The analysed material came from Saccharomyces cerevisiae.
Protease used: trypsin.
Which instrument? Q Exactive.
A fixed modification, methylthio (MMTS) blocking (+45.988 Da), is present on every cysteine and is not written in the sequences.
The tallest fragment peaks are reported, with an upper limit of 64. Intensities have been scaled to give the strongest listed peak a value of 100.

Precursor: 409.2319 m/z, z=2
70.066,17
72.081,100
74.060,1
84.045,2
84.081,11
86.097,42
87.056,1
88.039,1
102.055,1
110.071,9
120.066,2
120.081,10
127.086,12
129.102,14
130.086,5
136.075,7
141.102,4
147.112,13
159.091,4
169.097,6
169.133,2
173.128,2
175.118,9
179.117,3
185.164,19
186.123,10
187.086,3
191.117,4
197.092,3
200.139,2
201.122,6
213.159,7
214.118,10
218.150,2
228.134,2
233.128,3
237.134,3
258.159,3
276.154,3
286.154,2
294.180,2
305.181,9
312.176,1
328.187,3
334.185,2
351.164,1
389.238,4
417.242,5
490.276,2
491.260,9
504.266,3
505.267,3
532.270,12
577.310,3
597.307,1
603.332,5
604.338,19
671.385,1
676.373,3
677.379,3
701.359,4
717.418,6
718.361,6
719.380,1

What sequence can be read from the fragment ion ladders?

Precursor: m/z 409.2319; charge: 2+; neutral mass: 816.449 Da.

y-ion series, C-terminus onward, starting at 19.018 (water plus a proton):
y1 147.112: +128.094 = K
y2 218.150: +71.038 = A
y3 305.181: +87.031 = S
y4 491.260: +186.079 = W
y5 604.338: +113.078 = L/I
The whole peptide (MH+) lies 213.12 above the last y ion, matching a gap that fits G + R, or N + V (order open)

Combined: [gap 213.12]LWSAK. These steps give only the mass of each gap. L stands for leucine or isoleucine, which have the same mass.

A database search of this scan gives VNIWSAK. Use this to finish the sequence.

The gap of 213.12 is VN, calculated 213.111.
The peptide's calculated mass is 816.449 Da.

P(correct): 99%
Matched peaks:
* 72.08 = imm(V)
* 84.08 = imm(K-NH3)
* 86.10 = imm(L/I)
* 87.06 = imm(N)
* 129.10 = y1-H2O
* 130.09 = y1-NH3
* 147.11 = y1
* 159.09 = imm(W)
* 186.12 = a2
* 197.09 = b2-NH3
* 200.14 = y2-H2O
* 201.12 = y2-NH3
* 214.12 = b2
* 218.15 = y2
* 228.13 = internal-NI
* 305.18 = y3
* 491.26 = y4
* 604.34 = y5
* 701.36 = y6-NH3